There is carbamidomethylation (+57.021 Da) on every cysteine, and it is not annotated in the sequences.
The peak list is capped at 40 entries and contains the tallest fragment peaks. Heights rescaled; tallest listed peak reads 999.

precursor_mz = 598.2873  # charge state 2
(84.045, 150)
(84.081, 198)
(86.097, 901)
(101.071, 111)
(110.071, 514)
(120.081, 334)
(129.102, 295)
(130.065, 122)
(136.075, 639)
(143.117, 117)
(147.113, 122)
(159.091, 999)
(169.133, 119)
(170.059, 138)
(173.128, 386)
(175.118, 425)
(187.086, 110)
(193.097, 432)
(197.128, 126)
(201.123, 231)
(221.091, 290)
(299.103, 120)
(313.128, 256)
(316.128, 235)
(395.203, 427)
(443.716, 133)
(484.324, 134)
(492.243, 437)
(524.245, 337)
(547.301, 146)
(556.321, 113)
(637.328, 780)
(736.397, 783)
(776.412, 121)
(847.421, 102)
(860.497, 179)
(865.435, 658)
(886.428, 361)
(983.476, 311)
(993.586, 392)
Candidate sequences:
  GSWEVIEGYR 99%
Modifications: none | Calculated monoisotopic mass: 1194.5669 Da | Precursor error: -5.8 ppm | Cleavages seen: 6 of 9 | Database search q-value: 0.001 | Protein match: Glutamate dehydrogenase 1, mitochondrial (Glud1, P26443) | Protein positions: 127-136 | Species: Mus musculus | Observed mass: 1194.560 Da | Termini: one end was not made by the enzyme
Interpreted peaks: imm(E-18) = 84.045, imm(L/I) = 86.097, imm(Y) = 136.075, imm(W) = 159.091, y1 = 175.118, internal GY-28 = 193.097, internal GY = 221.091, b3-18 = 313.128, internal WE = 316.128, y3 = 395.203, y4 = 524.245, y5 = 637.328, y6 = 736.397, y7-18 = 847.421, y7 = 865.435

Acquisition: The sample analysed here came from Mus musculus. Experimental condition: genotype: wild type. Cleaved with trypsin. The spectra come from Q Exactive Plus, and fragmentation was by HCD.